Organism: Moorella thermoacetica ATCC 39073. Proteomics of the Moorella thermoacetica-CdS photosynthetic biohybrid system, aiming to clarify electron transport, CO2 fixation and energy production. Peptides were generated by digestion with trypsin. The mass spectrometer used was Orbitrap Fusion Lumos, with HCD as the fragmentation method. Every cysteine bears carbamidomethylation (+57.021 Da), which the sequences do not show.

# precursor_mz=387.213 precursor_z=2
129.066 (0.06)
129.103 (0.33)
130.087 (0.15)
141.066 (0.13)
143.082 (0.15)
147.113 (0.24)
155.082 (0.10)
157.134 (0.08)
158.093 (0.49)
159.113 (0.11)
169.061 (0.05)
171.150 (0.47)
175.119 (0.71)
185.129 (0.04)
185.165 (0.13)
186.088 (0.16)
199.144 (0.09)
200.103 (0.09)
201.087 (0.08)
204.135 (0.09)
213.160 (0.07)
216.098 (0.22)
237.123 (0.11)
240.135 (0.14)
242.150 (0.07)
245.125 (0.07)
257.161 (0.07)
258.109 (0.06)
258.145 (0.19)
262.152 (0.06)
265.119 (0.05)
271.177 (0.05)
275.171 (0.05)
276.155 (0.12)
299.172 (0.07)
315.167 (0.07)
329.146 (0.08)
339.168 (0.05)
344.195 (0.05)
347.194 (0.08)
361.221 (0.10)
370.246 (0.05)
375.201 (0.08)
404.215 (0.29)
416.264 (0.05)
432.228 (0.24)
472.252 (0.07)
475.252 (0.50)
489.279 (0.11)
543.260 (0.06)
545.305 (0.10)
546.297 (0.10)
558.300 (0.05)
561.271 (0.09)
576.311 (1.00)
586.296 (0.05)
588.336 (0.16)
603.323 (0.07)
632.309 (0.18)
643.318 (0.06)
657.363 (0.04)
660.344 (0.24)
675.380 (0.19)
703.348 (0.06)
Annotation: 147.113 y1; 276.155 y2; 347.194 y3; 404.215 y4; 475.252 y5; 588.336 y6; 186.088 b2; 299.172 b3; 129.103 y1-18; 130.087 y1-17; 258.145 y2-18; 169.061 b2-17; 158.093 a2; 271.177 a3; 200.103 internal AGA; 242.150 internal IAG; 258.109 internal GAE; 329.146 internal AGAE
Proposed peptides:
  NAIAGAEK - firm, 99%
Calculated mass: 772.4079 Da
Explained intensity: 34%
Neutral mass: 772.411 Da
Looks chimeric with: VVSQVSR (2+, m/z 387.73): 175.119 y1; 199.144 b2; 262.152 y2; 361.221 y3; 489.279 y4; 576.311 y5; 675.380 y6